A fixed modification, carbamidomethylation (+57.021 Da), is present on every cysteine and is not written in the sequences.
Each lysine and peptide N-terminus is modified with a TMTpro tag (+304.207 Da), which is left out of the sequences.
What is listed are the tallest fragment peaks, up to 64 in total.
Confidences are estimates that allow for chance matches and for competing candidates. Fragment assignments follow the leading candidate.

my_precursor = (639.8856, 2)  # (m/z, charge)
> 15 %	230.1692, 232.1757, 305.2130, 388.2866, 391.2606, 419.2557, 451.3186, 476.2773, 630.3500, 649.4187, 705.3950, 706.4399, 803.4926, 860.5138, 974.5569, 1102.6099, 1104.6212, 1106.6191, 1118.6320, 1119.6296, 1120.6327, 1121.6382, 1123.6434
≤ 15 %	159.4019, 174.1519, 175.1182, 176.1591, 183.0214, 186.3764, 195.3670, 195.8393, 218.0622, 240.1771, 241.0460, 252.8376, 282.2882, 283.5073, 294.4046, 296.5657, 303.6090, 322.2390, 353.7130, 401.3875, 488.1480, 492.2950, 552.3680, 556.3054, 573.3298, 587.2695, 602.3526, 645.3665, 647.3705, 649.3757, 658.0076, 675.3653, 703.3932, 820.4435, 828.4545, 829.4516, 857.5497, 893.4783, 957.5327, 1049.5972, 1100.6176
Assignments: y1 = 451.3186; y2 = 552.3680; y3 = 649.4187; y4 = 706.4399; y5 = 803.4926; y6 = 860.5138; b1 = 419.2557; b2 = 476.2773; b3 = 573.3298; b4 = 630.3500; b6 = 828.4545; b3-NH3 = 556.3054; a1 = 391.2606; a4 = 602.3526; whole tag = 305.2130; b6 13C = 829.4516
Peptide call: NGPGPTK [99%]
Elemental formula: C44[13C]14H97N11[15N]4O16; Error: -1.7 ppm; Share of listed intensity explained: 42%; Bonds covered: 6 of 6; Protein: Fibronectin (FN1, P02751); Position in protein: 1671-1677; Residues the ladder does not order: none

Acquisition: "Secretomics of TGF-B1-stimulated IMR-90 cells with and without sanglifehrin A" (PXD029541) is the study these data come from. The sample is from Homo sapiens. Proteins were digested with trypsin.